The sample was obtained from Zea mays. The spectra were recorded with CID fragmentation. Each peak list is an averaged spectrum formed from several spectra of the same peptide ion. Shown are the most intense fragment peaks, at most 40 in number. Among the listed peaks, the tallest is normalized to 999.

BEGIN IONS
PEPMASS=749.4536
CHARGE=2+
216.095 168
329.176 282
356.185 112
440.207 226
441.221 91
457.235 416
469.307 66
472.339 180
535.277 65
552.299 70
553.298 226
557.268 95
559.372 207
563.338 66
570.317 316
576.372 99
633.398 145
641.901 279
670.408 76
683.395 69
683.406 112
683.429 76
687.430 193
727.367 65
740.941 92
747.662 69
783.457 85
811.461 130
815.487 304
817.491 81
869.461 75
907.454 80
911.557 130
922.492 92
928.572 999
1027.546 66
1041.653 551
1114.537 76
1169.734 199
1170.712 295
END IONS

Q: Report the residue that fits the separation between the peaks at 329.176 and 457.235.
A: The observed gap, 128.059, agrees with the residue mass of glutamine (Q), 128.059.

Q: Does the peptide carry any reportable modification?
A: No, none.

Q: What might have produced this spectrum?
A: TNIQILQQSVLLK
Estimated probability: 99%

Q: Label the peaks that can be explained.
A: 216.095 b2 | 329.176 b3 | 356.185 int NIQ | 440.207 b4-NH3 | 457.235 b4 | 472.339 y4 | 553.298 b5-NH3 | 559.372 y5 | 570.317 b5 | 641.901 y11²⁺ | 670.408 y6-NH3 | 683.406 b6 | 687.430 y6 | 783.457 a7 | 811.461 b7 | 815.487 y7 | 922.492 b8-NH3 | 928.572 y8 | 1041.653 y9